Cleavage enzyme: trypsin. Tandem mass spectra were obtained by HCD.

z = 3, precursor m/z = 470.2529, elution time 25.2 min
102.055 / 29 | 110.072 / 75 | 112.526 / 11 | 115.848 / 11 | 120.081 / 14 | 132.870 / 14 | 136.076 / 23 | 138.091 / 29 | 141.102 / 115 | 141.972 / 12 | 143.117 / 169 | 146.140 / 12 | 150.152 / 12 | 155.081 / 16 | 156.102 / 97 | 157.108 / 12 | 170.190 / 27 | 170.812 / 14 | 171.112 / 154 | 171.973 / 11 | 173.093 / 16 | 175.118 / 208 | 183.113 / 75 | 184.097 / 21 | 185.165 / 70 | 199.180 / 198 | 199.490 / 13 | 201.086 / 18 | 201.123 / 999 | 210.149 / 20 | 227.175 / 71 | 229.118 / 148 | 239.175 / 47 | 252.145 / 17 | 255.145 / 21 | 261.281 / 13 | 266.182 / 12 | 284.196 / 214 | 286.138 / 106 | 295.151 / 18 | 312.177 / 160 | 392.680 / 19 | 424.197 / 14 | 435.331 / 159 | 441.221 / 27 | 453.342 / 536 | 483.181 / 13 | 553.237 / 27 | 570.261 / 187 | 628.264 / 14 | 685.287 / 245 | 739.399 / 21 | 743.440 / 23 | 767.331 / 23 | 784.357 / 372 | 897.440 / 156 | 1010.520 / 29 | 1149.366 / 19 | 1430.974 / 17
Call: DLGLLIVDEEHR (prob. 0.99)
Molecular formula: C61H101N17O21 | Matched intensity: 70%
Assigned peaks:
102.055 / 29 Imm-E | 110.072 / 75 Imm-H | 112.526 / 11 none | 115.848 / 11 none | 120.081 / 14 none | 132.870 / 14 none | 136.076 / 23 none | 138.091 / 29 none | 141.102 / 115 none | 141.972 / 12 none | 143.117 / 169 int. LG-CO | 146.140 / 12 none | 150.152 / 12 none | 155.081 / 16 none | 156.102 / 97 none | 157.108 / 12 y1-H2O | 170.190 / 27 none | 170.812 / 14 none | 171.112 / 154 int. LG | 171.973 / 11 none | 173.093 / 16 none | 175.118 / 208 y1 | 183.113 / 75 none | 184.097 / 21 none | 185.165 / 70 none | 199.180 / 198 int. LL-CO | 199.490 / 13 none | 201.086 / 18 none | 201.123 / 999 a2 | 210.149 / 20 none | 227.175 / 71 int. LL | 229.118 / 148 b2 | 239.175 / 47 none | 252.145 / 17 none | 255.145 / 21 none | 261.281 / 13 none | 266.182 / 12 none | 284.196 / 214 int. LGL | 286.138 / 106 b3 | 295.151 / 18 y2-NH3 | 312.177 / 160 y2 | 392.680 / 19 y6²⁺ | 424.197 / 14 y3-NH3 | 435.331 / 159 none | 441.221 / 27 y3 | 453.342 / 536 none | 483.181 / 13 none | 553.237 / 27 y4-NH3 | 570.261 / 187 y4 | 628.264 / 14 none | 685.287 / 245 y5 | 739.399 / 21 none | 743.440 / 23 none | 767.331 / 23 y6-NH3 | 784.357 / 372 y6 | 897.440 / 156 y7 | 1010.520 / 29 y8 | 1149.366 / 19 none | 1430.974 / 17 none